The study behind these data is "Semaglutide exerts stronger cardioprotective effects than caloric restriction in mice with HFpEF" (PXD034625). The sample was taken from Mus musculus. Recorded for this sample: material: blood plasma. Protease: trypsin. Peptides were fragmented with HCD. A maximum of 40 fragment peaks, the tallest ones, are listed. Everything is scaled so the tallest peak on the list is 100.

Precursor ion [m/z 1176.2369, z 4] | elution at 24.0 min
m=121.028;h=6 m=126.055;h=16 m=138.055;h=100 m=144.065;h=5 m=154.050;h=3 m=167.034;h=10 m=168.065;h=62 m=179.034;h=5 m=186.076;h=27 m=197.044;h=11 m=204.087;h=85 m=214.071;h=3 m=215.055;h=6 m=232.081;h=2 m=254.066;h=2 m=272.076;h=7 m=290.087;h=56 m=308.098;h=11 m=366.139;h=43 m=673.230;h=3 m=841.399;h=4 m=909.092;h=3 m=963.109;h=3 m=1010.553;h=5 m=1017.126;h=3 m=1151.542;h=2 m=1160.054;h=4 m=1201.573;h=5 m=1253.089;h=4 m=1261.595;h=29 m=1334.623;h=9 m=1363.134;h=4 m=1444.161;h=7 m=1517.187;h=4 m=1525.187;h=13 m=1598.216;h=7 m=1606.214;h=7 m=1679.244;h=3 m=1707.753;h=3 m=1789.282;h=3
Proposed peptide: unidentified